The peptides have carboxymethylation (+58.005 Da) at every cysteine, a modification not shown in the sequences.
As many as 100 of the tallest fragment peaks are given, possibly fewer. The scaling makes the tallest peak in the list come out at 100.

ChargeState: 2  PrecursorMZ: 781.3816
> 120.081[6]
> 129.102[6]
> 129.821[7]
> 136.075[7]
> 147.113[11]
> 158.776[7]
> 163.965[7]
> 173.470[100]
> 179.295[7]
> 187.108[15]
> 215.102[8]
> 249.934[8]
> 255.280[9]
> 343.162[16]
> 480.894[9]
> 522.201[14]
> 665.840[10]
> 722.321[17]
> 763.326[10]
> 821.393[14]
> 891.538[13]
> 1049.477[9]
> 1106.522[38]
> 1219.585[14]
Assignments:
* 187.11 = a2+
* 215.10 = b2+
* 343.16 = b3+
* 522.20 = y4+
* 722.32 = y6+
* 821.39 = y7+
* 1049.48 = y9+
* 1106.52 = y10+
* 1219.59 = y11+
Putative IDs: {"DVQIGDIVTVGECR": "99%"}
Elemental formula: C64H108N18O25S | Calculated mass: 1560.7454 Da | Precursor mass error: +2.1 ppm | Backbone bonds with an ion: 7 of 13 | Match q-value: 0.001 | Precursor neutral mass: 1560.749 Da | Stretches of unproven order: D1-V2, D6-I7, T9-V10, G11-R14

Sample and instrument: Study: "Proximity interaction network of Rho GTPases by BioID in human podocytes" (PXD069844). Species of origin: Homo sapiens. Recorded for this sample: material: immortalized podocytes, streptavidin pulldown. Digestion: trypsin. For these measurements the instrument was Orbitrap Fusion.